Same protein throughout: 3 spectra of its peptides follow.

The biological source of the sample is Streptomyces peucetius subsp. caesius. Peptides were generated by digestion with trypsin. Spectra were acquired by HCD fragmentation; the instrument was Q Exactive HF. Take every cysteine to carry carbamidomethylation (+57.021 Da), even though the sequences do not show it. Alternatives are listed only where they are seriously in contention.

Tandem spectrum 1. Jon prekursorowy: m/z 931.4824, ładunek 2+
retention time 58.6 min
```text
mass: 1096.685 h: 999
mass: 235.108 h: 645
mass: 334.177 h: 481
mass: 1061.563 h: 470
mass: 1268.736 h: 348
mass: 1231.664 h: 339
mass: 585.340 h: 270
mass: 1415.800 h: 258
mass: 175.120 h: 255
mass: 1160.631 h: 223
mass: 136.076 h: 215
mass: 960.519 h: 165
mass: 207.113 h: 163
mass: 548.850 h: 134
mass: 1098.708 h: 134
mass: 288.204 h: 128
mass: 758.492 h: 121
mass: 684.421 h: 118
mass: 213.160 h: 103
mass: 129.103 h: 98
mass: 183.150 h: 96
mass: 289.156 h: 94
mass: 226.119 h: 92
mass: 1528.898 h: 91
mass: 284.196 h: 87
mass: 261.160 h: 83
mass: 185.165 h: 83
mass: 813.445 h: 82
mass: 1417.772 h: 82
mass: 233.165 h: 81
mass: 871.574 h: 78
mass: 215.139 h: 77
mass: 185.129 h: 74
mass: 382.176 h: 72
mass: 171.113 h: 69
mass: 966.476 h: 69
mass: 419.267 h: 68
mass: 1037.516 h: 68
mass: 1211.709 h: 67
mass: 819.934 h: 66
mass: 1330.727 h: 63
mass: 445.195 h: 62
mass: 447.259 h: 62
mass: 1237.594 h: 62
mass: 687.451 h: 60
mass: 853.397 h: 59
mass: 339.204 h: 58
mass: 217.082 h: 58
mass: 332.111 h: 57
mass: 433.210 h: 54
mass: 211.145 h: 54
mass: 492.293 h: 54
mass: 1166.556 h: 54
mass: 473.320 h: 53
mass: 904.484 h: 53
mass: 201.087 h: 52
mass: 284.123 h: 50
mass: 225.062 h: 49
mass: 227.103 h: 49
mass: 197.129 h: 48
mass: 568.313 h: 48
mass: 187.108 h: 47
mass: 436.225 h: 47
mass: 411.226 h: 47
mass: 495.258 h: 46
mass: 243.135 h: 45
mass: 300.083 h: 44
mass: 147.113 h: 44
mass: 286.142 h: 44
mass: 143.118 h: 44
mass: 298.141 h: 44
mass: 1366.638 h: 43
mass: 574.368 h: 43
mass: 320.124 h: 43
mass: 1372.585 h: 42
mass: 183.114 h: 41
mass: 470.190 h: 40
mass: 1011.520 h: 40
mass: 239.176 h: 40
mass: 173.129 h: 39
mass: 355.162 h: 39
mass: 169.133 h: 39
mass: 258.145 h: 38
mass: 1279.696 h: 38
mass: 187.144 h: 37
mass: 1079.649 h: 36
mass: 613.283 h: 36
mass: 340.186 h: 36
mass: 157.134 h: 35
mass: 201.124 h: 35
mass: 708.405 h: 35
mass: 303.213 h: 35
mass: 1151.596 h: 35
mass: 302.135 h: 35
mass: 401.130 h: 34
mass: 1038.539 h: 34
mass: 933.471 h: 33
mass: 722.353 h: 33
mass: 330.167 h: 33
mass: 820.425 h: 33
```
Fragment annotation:
175.12 y1
187.14 a2
197.13 b2-H2O
215.14 b2
258.15 int(SVA)
284.12 int(DSV-H2O)
288.20 y2
298.14 int(PAE)
302.14 int(DSV)
330.17 b3
332.11 int(TDD)
411.23 int(PAEL)
445.20 b4
568.31 y5-NH3
585.34 y5
613.28 b6-H2O
813.45 y7
960.52 y8
1061.56 y9
1160.63 y10
1231.66 y11
1330.73 y12
1417.77 y13
What it could be:
* LTDDSVAVTFEVPAELR, 99%
Looks chimeric with: YAVLFGDPQLALTAVKR (2+), giving b2 235.11, y2 303.21, b3 334.18, b4 447.26, y4 473.32, y5 574.37, y6 687.45, y7 758.49, y8 871.57, y10 1096.69, y11 1211.71, y12 1268.74, y13 1415.80, y14 1528.90

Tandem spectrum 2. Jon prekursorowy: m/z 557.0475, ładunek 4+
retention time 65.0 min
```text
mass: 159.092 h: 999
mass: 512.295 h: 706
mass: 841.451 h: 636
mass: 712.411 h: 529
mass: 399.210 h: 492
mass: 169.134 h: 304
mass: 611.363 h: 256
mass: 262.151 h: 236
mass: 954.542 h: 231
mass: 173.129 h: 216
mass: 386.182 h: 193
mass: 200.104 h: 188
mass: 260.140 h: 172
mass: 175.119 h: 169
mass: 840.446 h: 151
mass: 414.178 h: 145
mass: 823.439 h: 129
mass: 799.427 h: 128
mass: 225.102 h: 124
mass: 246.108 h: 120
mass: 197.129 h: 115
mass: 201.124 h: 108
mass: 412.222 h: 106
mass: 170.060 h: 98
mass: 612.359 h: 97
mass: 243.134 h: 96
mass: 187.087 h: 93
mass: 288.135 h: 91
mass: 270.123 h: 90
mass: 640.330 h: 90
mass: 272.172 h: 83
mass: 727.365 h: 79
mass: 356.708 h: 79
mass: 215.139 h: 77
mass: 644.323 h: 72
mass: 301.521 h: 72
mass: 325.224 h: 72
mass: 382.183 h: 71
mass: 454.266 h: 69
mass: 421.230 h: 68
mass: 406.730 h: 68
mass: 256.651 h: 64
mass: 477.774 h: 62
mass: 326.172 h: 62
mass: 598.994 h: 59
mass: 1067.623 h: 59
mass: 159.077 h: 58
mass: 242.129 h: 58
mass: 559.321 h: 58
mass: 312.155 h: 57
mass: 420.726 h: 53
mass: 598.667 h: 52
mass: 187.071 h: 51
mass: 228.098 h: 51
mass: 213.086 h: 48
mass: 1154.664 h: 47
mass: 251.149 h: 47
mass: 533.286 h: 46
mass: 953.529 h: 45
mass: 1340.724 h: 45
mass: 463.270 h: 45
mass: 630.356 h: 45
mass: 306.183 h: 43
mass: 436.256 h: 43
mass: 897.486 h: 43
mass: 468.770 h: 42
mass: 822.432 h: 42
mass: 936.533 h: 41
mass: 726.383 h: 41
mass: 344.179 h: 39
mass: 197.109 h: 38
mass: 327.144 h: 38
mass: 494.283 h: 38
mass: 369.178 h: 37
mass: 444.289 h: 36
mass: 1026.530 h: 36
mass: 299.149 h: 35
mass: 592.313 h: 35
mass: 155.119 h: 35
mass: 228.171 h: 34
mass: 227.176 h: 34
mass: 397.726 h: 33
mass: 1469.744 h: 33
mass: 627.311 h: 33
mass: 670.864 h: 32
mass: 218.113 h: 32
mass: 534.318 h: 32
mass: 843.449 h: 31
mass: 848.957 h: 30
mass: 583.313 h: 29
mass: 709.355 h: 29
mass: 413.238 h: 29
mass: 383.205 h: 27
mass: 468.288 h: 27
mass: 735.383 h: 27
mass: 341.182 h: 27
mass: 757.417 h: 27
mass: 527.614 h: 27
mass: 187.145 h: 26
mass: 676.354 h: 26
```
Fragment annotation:
159.08 int(GT)
159.09 imm. W
169.13 int(PV-CO)
173.13 int(SL-CO)
175.12 y1
187.07 int(EG)
197.13 int(PV)
201.12 int(SL)
215.14 int(LE-CO)
218.11 a3
227.18 int(LL)
228.10 b3-H2O
228.17 int(VK)
243.13 int(LE)
246.11 b3
251.15 int(LH)
256.65 y4^2+
260.14 int(TW-CO)
262.15 y2
270.12 int(TW-H2O)
288.14 int(TW)
306.18 y5^2+
325.22 int(PVK)
356.71 y6^2+
382.18 y3-NH3
399.21 y3
412.22 y7-H2O^2+
414.18 b4-H2O
421.23 y7^2+
454.27 int(PVKE)
468.77 y8-H2O^2+
477.77 y8^2+
494.28 y4-H2O
512.30 y4
533.29 y14^3+
534.32 y9^2+
598.67 y16^3+
611.36 y5
627.31 b12-H2O^2+
640.33 int(PVKEGE)
670.86 y12^2+
712.41 y6
726.38 y13-H2O^2+
735.38 y13^2+
799.43 y14^2+
823.44 y7-H2O
840.45 y15-NH3^2+
841.45 y7
848.96 y15^2+
897.49 y16^2+
936.53 y8-H2O
954.54 y8
1067.62 y9
1154.66 y10
1340.72 y12
1469.74 y13
What it could be:
* SGTWPVKEGESLLETVLHSR, 99%

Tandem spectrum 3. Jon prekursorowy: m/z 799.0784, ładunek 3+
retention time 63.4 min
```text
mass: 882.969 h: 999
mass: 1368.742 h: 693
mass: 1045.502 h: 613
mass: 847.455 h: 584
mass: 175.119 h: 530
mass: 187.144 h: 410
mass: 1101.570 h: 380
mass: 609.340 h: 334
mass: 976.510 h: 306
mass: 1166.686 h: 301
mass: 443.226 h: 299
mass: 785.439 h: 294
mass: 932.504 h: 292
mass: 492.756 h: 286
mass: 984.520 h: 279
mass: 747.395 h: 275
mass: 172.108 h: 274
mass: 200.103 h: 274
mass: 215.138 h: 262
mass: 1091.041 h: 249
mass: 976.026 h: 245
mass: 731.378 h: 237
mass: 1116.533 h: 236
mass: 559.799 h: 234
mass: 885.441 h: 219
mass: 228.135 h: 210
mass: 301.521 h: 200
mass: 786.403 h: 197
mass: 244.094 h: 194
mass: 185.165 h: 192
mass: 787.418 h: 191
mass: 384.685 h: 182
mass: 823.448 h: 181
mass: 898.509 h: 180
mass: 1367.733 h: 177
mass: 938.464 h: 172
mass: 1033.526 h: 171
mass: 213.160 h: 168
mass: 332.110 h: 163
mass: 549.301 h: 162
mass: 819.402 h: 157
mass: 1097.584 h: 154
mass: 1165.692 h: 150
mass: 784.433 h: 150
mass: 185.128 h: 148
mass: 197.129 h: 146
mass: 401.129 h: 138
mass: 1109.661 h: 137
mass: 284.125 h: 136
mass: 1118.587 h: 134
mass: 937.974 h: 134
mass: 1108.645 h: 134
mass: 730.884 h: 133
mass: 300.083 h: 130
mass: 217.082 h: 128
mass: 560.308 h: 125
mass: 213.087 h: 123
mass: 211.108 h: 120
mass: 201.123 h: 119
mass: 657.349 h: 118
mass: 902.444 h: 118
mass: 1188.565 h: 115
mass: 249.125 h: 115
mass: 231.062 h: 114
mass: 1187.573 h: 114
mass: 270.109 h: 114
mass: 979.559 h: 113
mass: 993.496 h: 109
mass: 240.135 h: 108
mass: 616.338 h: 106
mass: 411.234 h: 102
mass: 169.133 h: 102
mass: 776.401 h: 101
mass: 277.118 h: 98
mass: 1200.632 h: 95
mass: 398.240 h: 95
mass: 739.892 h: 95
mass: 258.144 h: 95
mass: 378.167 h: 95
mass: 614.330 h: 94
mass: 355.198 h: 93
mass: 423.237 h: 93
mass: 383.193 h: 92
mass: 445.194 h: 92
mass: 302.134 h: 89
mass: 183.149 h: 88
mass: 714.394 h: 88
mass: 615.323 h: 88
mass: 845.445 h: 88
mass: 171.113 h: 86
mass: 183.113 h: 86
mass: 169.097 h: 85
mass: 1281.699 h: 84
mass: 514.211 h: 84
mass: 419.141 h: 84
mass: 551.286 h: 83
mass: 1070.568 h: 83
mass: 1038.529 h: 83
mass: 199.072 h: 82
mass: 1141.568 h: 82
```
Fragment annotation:
175.12 y1
187.14 a2
197.13 b2-H2O
215.14 b2
240.14 int(SVA-H2O)
258.14 int(SVA)
284.13 int(DSV-H2O)
302.13 int(DSV)
332.11 int(TDD)
378.17 int(TFE)
411.23 y6^2+
419.14 int(TDDS)
423.24 y3
445.19 b4
514.21 b5-H2O
551.29 y9-NH3^2+
559.80 y9^2+
609.34 y10^2+
747.40 y12^2+
847.46 y14^2+
882.97 y15^2+
902.44 b9
932.50 y16^2+
976.03 y17^2+
1033.53 y18^2+
1091.04 y19^2+
1101.57 y9-NH3
1118.59 y9
1141.57 y20^2+
1200.63 y10-NH3
What it could be:
* LTDDSVAVTFEVPAELRETFR, 99%

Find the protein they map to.
Phenylacetic acid degradation NADH oxidoreductase (paaE, Q700Z0).

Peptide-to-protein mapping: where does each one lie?
LTDDSVAVTFEVPAELR (13-29), LTDDSVAVTFEVPAELRETFR (13-33), SGTWPVKEGESLLETVLHSR (272-291).

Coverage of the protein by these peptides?
A total of 41 of 351 residues (12%).